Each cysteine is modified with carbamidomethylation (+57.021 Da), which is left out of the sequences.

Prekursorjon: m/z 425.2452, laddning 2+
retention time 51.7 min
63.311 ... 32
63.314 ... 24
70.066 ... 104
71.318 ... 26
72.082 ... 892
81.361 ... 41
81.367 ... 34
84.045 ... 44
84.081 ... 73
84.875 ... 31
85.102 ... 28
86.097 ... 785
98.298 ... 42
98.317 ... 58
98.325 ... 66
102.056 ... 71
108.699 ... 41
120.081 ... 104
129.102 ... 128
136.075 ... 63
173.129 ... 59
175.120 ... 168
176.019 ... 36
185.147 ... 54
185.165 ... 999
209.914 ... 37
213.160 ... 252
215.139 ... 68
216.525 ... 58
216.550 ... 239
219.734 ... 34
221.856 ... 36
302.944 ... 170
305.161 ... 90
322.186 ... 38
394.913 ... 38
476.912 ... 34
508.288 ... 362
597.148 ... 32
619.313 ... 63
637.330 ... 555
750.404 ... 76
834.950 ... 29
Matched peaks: y1 = 175.12; y2 = 322.19; y4 = 508.29; y5 = 637.33; b2 = 213.16; y2-NH3 = 305.16; y5-H2O = 619.31; a2 = 185.17; V immonium = 72.08; E-H2O immonium = 84.05; L/I immonium = 86.10; E immonium = 102.06; F immonium = 120.08
Sequences that fit:
  VLESVFR, 0.90
  LVESVFR, 0.10
Another sequence also explains some of the peaks.
PTMs: none
Chemical formula: C39H64N10O11
Error: +0.3 ppm
Matched intensity: 71%
Backbone bonds with an ion: 4 of 6
Species: Homo sapiens
Neutral mass: 848.476 Da

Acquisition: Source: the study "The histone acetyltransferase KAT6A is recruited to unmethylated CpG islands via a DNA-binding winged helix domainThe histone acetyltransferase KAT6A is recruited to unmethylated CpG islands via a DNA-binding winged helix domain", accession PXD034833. Taxon: Homo sapiens. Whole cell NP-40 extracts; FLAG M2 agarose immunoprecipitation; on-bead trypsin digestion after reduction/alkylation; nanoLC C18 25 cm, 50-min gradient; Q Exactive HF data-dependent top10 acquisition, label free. The sample: strain: HEK293; material: cells; extract: FLAG immunoprecipitation. The protease used was trypsin. Instrument = Q Exactive HF; fragmentation = HCD.